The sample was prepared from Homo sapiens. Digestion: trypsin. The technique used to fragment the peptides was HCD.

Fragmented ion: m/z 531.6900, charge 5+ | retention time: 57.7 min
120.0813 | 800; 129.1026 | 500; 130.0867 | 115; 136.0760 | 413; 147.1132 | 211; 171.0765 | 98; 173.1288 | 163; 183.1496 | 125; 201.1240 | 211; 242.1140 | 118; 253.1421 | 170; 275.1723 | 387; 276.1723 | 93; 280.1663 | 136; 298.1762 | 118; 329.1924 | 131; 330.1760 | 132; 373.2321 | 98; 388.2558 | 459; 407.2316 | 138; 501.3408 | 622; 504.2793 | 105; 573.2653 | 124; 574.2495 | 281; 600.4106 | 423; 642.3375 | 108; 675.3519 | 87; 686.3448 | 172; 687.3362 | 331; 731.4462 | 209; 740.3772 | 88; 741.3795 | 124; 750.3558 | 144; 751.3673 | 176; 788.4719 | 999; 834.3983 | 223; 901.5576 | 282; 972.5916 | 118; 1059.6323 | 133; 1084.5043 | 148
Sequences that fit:
* SKENN[Deamidated]IFYSPISITSALGMVLLGAK (confidence 55%)
* SKEN[Deamidated]NIFYSPISITSALGMVLLGAK (confidence 45%)
Too few site-determining ions to place the modification firmly.
Measured neutral mass: 2653.414 Da
Peak identities for the first candidate: 120.0813 = immonium F; 129.1026 = y1-18; 130.0867 = y1-17; 136.0760 = immonium Y; 147.1132 = y1; 201.1240 = y2-17; 275.1723 = y3; 280.1663 = internal SPI-18; 298.1762 = internal SPI; 388.2558 = y4; 501.3408 = y5; 574.2495 = b5; 600.4106 = y6; 687.3362 = b6; 731.4462 = y7; 788.4719 = y8; 834.3983 = b7; 901.5576 = y9; 972.5916 = y10; 1059.6323 = y11; 1084.5043 = b9